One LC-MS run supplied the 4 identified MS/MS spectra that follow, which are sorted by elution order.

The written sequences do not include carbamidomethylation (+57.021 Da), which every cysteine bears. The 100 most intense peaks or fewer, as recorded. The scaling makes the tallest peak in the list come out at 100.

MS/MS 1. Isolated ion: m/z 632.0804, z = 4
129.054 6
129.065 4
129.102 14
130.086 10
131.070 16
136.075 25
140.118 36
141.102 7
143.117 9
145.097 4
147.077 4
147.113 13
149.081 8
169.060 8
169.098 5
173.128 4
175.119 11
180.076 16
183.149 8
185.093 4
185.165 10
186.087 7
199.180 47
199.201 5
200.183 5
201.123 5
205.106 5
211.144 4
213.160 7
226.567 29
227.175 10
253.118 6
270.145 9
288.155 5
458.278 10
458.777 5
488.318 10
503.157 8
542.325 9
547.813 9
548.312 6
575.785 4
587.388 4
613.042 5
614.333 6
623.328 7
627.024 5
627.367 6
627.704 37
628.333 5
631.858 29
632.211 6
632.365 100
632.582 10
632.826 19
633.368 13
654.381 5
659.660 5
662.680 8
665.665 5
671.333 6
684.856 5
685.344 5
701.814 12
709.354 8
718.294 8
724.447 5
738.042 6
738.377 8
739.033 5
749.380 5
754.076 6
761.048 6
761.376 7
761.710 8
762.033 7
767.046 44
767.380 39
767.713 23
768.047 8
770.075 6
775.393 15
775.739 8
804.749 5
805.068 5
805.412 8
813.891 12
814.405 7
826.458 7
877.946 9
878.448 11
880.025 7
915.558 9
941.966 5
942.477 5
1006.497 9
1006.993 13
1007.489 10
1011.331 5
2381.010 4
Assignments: 175.119 y1 | 488.318 y4 | 587.388 y5 | 724.447 y6 | 684.856 y12 2+ | 749.380 y13 2+ | 813.891 y14 2+ | 877.946 y15 2+ | 941.966 y16 2+ | 1006.497 y17 2+ | 671.333 y17 3+ | 738.042 y19 3+ | 767.046 y20 3+ | 804.749 y21 3+ | 227.175 b2 | 199.180 a2 | 270.145 int(ISS-H2O) | 288.155 int(ISS) | 200.183 a2 isotope | 738.377 y19 3+ isotope | 767.380 y20 3+ isotope | 767.713 y20 3+ 2nd isotope | 768.047 y20 3+ 3rd isotope | 878.448 y15 2+ isotope | 1006.993 y17 2+ isotope | 1007.489 y17 2+ 2nd isotope
Best hit: IISSIEQKEESRGNDDHVSLIR
Match probability: 99%
Calculated mass: 2524.2881 Da | Precursor mass error: +1.7 ppm | Share of listed intensity explained: 30%

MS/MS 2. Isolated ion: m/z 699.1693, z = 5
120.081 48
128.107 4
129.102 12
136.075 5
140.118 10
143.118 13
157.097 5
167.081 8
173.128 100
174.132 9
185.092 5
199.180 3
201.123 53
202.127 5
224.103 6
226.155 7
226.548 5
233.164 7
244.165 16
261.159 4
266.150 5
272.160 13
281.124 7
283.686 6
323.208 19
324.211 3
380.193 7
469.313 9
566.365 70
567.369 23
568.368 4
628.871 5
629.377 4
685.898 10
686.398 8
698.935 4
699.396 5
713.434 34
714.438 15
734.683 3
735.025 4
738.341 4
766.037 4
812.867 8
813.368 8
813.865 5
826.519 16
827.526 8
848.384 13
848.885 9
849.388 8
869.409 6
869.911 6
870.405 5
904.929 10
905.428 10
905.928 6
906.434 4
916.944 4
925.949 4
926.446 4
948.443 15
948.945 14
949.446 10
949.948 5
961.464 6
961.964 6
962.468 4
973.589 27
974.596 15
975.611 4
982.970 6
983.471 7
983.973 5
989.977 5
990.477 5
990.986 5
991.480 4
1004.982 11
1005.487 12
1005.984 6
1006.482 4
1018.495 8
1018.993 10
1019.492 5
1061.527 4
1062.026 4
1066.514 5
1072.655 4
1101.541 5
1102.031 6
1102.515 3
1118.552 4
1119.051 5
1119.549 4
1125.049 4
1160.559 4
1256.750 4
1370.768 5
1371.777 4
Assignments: 244.165 y2 | 469.313 y4 | 566.365 y5 | 283.686 y5 2+ | 713.434 y6 | 826.519 y7 | 973.589 y8 | 1072.655 y9 | 1256.750 y11 | 628.871 y11 2+ | 1118.552 b19 2+ | 129.102 y1-H2O | 226.155 y2-H2O | 323.208 int(PKP) | 120.081 imm F | 324.211 int(PKP) isotope | 567.369 y5 isotope | 568.368 y5 2nd isotope | 629.377 y11 2+ isotope | 714.438 y6 isotope | 827.526 y7 isotope | 974.596 y8 isotope | 1119.051 b19 2+ isotope | 1119.549 b19 2+ 2nd isotope
Best hit: RPKPRPPTDICSCDDNLGRPSVFIFPPKPK
Match probability: 90%
Calculated mass: 3490.7966 Da | Precursor mass error: +3.9 ppm | Share of listed intensity explained: 37%

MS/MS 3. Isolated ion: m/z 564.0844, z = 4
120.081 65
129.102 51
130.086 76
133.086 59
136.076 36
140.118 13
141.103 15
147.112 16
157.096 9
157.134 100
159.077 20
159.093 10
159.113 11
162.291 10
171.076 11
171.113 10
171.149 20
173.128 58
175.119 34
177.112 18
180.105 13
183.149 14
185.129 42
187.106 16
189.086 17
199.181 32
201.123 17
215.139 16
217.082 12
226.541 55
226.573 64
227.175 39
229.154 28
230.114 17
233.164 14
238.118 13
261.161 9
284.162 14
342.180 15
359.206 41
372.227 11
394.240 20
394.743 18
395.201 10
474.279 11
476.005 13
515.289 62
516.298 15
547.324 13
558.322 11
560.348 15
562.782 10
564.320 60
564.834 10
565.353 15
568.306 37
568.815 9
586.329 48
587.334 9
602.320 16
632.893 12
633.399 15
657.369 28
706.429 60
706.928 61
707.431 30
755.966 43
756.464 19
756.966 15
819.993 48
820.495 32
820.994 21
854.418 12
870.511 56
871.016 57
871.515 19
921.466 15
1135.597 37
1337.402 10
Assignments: 175.119 y1 | 560.348 y5 | 632.893 y11 2+ | 706.429 y12 2+ | 755.966 y13 2+ | 819.993 y15 2+ | 870.511 y16 2+ | 185.129 b2 | 157.134 a2 | 230.114 int(TGA) | 120.081 imm F | 633.399 y11 2+ isotope | 706.928 y12 2+ isotope | 707.431 y12 2+ 2nd isotope | 756.464 y13 2+ isotope | 756.966 y13 2+ 2nd isotope | 820.495 y15 2+ isotope | 820.994 y15 2+ 2nd isotope | 871.016 y16 2+ isotope | 871.515 y16 2+ 2nd isotope
Best hit: ALESLTGAVFQRPPLISAVKR
Match probability: 90%
Calculated mass: 2252.3005 Da | Precursor mass error: +3.5 ppm | Share of listed intensity explained: 36%

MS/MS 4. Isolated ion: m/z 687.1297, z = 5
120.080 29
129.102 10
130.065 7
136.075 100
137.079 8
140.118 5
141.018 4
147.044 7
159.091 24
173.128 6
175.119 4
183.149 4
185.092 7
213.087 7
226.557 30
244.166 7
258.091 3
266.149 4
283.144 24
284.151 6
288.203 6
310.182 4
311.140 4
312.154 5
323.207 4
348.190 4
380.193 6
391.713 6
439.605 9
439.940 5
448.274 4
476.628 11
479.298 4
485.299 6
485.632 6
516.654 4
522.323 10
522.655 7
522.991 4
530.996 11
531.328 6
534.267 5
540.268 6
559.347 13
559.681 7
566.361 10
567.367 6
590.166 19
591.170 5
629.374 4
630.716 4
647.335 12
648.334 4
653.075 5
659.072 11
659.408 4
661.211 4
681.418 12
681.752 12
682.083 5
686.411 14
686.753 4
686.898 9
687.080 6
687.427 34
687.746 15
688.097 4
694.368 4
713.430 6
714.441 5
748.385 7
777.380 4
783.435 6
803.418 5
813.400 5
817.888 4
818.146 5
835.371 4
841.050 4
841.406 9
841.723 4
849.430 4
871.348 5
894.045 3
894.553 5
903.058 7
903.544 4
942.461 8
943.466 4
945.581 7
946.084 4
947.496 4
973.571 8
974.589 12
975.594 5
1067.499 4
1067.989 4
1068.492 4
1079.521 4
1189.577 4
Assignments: 175.119 y1 | 288.203 y2 | 266.149 y4 2+ | 841.406 y6 | 942.461 y7 | 1079.521 y8 | 540.268 y8 2+ | 813.400 y12-H2O 2+ | 380.193 int(IEH) | 534.267 int(PIEHG) | 120.080 imm F | 136.075 imm Y | 159.091 imm W | 137.079 imm Y isotope | 943.466 y7 isotope
Best hit: YPIEHGVVSNWDDM(+15.99)EKIWHHTFYNELR
Match probability: 85%
Alternative assignments: YPIEHGVVSNW(+15.99)DDMEKIWHHTFYNELR, probability 5%
Localization is not certain.
Calculated mass: 3430.5829 Da | Precursor mass error: +8.5 ppm | Share of listed intensity explained: 27%

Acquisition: The sample was obtained from Arabidopsis thaliana. Co-immunoprecipitation proteomics from Arabidopsis analysed on an Orbitrap Exploris 480. Proteolytic enzyme: trypsin. Setup: Orbitrap Exploris 480, HCD.